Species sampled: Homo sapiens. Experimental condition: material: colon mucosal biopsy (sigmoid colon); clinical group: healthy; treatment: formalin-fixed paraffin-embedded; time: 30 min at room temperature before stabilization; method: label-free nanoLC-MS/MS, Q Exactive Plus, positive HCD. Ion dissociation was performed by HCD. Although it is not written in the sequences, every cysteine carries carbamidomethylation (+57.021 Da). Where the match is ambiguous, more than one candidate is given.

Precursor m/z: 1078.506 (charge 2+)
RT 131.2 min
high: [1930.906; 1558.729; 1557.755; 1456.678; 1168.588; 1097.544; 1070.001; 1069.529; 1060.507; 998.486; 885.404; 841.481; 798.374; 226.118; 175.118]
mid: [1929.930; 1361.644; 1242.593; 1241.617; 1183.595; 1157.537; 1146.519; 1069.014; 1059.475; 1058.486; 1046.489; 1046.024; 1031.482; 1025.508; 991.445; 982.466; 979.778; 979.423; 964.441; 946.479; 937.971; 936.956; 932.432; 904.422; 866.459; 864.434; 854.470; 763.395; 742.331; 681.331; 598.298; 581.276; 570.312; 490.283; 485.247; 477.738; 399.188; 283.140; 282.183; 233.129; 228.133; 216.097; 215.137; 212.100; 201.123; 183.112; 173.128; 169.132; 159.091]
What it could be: {"PQGPFATCQAVLSPSEYFR isolated at M+1": "75%", "PQGPFATCQ[Deamidated]AVLSPSEYFR": "15%"}
Protein: IgGFc-binding protein (FCGBP, Q9Y6R7) | Taxon: Homo sapiens | Measured neutral mass: 2154.997 Da (M+1 peak)
Fragment ions (top candidate): 175.12 is y_1, 485.25 is y_3, 798.37 is y_6, 885.40 is y_7, 998.49 is y_8, 1097.54 is y_9, 1168.59 is y_10, 1456.68 is y_12, 1557.76 is y_13, 936.96 is y_16++, 1929.93 is y_17, 226.12 is b_2, 283.14 is b_3, 598.30 is b_6, 1058.49 is b_10, 1157.54 is b_11, 581.28 is b_6-NH3, 681.33 is b_7-H2O, 1069.01 is precursor-H2O++, 173.13 is LS-CO internal, 183.11 is LS-H2O internal, 201.12 is LS internal